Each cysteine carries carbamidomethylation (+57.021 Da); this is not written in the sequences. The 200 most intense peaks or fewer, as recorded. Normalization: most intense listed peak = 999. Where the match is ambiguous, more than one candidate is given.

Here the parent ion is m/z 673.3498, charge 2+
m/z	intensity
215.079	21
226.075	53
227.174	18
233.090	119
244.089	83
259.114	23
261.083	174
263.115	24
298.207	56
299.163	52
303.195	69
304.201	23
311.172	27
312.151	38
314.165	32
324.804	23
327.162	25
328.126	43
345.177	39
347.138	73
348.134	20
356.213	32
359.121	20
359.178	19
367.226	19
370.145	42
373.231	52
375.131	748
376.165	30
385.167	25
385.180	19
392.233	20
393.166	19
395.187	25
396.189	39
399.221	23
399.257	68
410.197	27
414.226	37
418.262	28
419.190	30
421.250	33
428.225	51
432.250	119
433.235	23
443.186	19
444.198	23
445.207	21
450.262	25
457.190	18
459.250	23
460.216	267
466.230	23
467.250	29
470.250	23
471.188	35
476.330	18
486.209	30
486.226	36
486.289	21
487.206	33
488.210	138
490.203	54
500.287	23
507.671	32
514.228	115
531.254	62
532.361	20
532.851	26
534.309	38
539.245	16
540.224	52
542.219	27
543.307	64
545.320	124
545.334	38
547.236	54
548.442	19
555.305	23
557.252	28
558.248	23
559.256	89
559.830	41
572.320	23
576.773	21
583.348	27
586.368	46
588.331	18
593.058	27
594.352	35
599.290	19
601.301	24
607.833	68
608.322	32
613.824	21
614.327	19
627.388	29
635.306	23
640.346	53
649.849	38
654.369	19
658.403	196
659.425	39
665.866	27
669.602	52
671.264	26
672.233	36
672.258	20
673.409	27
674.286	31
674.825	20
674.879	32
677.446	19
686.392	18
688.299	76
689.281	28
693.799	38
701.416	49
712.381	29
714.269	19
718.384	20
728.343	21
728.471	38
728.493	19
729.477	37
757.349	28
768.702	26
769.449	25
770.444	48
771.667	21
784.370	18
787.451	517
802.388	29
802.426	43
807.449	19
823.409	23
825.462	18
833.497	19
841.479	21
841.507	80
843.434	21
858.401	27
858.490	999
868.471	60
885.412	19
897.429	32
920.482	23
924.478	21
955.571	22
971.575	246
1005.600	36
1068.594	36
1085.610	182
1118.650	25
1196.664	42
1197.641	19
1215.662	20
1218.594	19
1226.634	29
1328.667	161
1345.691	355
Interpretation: MENIAEILEGVK (99%)
PTMs: none
Chemical formula: C58H100N14O20S
Theoretical neutral mass: 1344.6959 Da
Error: -8.1 ppm
Explained intensity: 50%
Bond coverage: 8 of 11
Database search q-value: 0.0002
Fragment annotation: 858.490 [y8], 375.131 [b3], 787.451 [y7], 1345.691 [p], 971.575 [y9], 658.403 [y6], 1085.610 [y10], 488.210 [b4], 233.090 [a2], 432.250 [y4], 559.256 [b5], 688.299 [b6], 347.138 [a3], 607.833 [y11++], 543.307 [y10++], 531.254 [a5], 770.444 [y7-NH3], 1196.664 [y11-H2O], 534.309 [y10-H2O++], 545.334 [y5], 414.226 [y4-H2O], 1068.594 [y10-NH3], 471.188 [b4-NH3], 897.429 [b8-NH3], 542.219 [b5-NH3], 671.264 [b6-NH3], 769.449 [y7-H2O], 399.221 [internal LEGV], 841.479 [y8-NH3], 486.289 [y9++], 1197.641 [y11-NH3], 227.174 [internal IL]

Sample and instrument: Digestion protease: trypsin.